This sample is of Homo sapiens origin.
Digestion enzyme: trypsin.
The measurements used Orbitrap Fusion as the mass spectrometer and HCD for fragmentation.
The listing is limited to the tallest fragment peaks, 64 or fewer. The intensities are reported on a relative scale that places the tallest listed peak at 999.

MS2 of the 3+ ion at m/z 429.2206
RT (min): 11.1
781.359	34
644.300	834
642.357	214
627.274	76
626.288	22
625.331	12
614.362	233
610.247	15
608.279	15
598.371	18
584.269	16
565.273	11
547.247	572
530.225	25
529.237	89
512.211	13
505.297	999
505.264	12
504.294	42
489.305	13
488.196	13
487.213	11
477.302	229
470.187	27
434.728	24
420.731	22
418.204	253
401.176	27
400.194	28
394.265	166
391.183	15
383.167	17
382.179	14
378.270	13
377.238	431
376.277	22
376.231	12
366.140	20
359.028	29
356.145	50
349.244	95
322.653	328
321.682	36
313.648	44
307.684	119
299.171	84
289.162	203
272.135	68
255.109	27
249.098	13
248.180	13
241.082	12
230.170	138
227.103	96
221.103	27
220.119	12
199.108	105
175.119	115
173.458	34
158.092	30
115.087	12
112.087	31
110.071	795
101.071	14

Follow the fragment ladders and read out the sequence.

The precursor appears at m/z 429.2206 with charge 3+; its neutral mass is 1284.640 Da.

y series, C-terminal end first, starting from the mass of water plus a proton (19.018):
y1 175.119: +156.101 = R
y2 289.162: +114.043 = N
y3 418.204: +129.042 = E
y4 547.247: +129.043 = E
y5 644.300: +97.053 = P
y6 781.359: +137.059 = H
Subtract the last y ion from the whole peptide (MH+): 504.29 = perhaps F + Q, after taking off the terminal +229.16 (order unknown)

b series (read from the N-terminus; start 1.007, a proton):
b1 377.238: +376.231 = F with the terminal +229.16
b2 505.297: +128.059 = Q
b3 642.357: +137.060 = H

Matched to (tmt)-FQHPEENR, 1284.641 Da calc.

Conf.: confident
Fragment annotation:
505.297: b2
644.300: y5
110.071: immonium H
547.247: y4
377.238: b1
322.653: y5++
418.204: y3
614.362: a3
477.302: a2
642.357: b3
289.162: y2
230.170: tag ion
175.119: y1
199.108: int(PE-CO)
227.103: int(PE)
349.244: a1
529.237: y4-H2O
627.274: y5-NH3
272.135: y2-NH3
356.145: int(PEE)
313.648: y5-H2O++
321.682: b3++
781.359: y6
112.087: immonium R-NH3
158.092: y1-NH3
400.194: y3-H2O
470.187: int(PEEN)
401.176: y3-NH3
530.225: y4-NH3
434.728: b5++
626.288: y5-H2O
391.183: y6++
101.071: immonium Q
382.179: y6-H2O++
625.331: b3-NH3